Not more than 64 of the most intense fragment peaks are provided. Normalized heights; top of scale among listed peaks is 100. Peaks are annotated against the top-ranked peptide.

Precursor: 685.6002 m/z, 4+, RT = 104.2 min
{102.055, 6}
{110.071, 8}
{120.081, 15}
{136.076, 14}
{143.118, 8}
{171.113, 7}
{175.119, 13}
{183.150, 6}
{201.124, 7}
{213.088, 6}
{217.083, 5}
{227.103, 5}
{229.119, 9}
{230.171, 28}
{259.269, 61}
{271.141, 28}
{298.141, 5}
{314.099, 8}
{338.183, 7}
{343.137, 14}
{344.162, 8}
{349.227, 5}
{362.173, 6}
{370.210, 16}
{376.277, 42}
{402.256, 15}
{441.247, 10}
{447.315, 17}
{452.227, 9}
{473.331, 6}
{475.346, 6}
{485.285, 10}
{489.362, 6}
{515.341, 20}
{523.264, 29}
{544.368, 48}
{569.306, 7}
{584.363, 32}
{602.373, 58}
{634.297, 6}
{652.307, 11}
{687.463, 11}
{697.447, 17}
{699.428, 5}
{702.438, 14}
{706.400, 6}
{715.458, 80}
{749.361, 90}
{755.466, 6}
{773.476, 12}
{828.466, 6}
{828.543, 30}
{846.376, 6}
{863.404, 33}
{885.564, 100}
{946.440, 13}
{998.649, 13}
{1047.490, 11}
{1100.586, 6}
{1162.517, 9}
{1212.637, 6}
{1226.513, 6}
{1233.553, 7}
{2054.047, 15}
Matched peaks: y(1) 175.119 | y(2) 338.183 | y(3) 452.227 | y(4) 523.264 | y(5) 652.307 | y(6) 749.361 | y(7) 863.404 | y(10) 1226.513 | b(2) 402.256 | b(3) 515.341 | b(4) 602.373 | b(5) 715.458 | b(6) 828.543 | b(7) 885.564 | b(8) 998.649 | y(5)-18 634.297 | y(7)-17 846.376 | y(8)-64 946.440 | y(9)-64 1047.490 | y(10)-64 1162.517 | y(11)-64 1233.553 | b(4)-18 584.363 | b(5)-18 697.447 | a(5) 687.463 | int(LG-28) 143.118 | int(LG) 171.113 | int(IS) 201.124 | int(SE) 217.083 | int(PE) 227.103 | int(LD) 229.119 | int(PEA) 298.141 | E immonium 102.055 | Y immonium 136.076 | intact tag 230.171
Peptide call: [TMT6plex]-TAISLLGLLDSEADTM[Oxidation]NPEANYR (confidence 99%)
Share of listed intensity explained: 64%
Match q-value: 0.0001
Observed mass: 2738.372 Da

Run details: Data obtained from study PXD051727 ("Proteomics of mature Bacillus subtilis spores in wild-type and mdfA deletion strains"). The biological material was derived from Bacillus subtilis PY79. Recorded for this sample: strain: PY79; material: mature spores; extract: high pH reversed-phase peptide fraction; fraction: 3. enzyme=trypsin. The data come from Orbitrap Fusion.